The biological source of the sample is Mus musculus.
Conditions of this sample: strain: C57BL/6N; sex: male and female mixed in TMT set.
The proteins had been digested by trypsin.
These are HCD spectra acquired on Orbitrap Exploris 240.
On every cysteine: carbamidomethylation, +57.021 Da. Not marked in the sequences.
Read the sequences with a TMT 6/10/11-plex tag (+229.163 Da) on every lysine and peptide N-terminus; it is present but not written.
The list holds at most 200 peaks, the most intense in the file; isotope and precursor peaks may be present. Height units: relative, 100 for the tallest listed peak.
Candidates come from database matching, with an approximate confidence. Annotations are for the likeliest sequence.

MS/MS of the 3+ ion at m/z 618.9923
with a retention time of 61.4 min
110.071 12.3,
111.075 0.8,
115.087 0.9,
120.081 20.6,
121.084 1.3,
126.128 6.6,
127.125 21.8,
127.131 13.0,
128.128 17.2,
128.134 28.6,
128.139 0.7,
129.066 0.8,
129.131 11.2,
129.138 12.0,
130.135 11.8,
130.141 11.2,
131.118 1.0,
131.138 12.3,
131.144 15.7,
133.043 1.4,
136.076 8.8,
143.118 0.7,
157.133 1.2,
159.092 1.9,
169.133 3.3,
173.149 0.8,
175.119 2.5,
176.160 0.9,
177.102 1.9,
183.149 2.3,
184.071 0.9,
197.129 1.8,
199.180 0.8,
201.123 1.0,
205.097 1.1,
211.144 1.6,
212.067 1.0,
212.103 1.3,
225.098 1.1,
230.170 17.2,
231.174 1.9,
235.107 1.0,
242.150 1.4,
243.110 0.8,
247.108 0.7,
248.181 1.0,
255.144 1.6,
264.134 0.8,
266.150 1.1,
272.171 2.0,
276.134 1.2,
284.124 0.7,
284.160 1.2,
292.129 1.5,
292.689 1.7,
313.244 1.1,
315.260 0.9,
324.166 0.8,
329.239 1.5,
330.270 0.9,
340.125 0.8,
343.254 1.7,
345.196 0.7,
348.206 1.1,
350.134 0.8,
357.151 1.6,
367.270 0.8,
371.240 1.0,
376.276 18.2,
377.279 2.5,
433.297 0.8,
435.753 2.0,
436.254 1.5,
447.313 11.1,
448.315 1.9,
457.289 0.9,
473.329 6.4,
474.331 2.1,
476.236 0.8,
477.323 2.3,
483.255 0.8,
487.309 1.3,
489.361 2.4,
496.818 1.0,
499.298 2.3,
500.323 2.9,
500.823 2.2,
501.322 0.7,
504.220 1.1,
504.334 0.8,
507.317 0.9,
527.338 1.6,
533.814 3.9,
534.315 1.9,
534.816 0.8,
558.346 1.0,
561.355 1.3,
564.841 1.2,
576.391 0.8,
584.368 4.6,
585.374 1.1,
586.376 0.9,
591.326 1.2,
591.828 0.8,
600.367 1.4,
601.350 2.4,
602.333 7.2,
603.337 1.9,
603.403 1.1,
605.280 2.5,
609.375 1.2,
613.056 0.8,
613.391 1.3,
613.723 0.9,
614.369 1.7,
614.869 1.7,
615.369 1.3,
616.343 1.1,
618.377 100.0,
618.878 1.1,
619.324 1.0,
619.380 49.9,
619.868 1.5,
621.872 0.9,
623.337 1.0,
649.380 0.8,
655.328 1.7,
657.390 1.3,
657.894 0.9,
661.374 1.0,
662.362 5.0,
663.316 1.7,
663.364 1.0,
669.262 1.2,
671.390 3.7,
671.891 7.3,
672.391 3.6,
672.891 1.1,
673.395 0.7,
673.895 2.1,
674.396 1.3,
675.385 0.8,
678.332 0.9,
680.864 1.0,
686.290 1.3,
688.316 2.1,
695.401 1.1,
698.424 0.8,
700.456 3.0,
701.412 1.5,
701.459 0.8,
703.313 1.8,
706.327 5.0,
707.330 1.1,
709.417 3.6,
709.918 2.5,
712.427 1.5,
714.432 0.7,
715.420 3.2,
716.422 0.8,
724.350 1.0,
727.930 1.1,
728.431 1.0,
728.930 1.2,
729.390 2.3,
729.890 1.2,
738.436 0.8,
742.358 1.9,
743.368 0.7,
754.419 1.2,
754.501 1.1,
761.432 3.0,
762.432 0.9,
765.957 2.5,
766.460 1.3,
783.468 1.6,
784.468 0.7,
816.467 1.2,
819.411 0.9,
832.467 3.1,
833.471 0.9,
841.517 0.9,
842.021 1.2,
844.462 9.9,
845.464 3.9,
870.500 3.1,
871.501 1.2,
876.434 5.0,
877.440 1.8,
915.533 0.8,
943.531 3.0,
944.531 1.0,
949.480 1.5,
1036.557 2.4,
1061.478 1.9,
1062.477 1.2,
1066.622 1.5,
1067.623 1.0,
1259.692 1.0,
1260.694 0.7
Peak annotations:
- y1 +R, 175.12
- y2 +P, 272.17
- y3 +V, 371.24
- y4 +Q, 499.30
- y5 +Y, 662.36
- y6 +V, 761.43
- y7 +A, 832.47
- y9 +GF, 1036.56
- b1 +D, 345.20
- b2 +M, 476.24
- b3 +E, 605.28
- b4 +T, 706.33
- b5 +I, 819.41
- b6 +G, 876.43
- y2-17, 255.14
- b4-18, 688.32
- a4, 678.33
- internal GFA, 276.13
- immonium F, 120.08
- immonium Y, 136.08
- cleaved tag, 230.17
- reporter ion, 126.13
- reporter ion, 127.13
- reporter ion, 127.13
- reporter ion, 128.13
- reporter ion, 128.13
- reporter ion, 128.14
- reporter ion, 129.13
- reporter ion, 129.14
- reporter ion, 130.14
- reporter ion, 130.14
- reporter ion, 131.14
- reporter ion, 131.14
- immonium F iso1, 121.08
- cleaved tag iso1, 231.17
- y5 iso1, 663.36
- b4 iso1, 707.33
- y6 iso1, 762.43
- y7 iso1, 833.47
- b6 iso1, 877.44
Proposed peptides: {"DMETIGFAVYQVPR": "99%"}
Modified residues: only the fixed ones
Formula: C81[13C]4H132N19[15N]O24S
Calculated mass: 1853.9549 Da
Error: +0.1 ppm
Share of listed intensity explained: 37%
Species: Mus musculus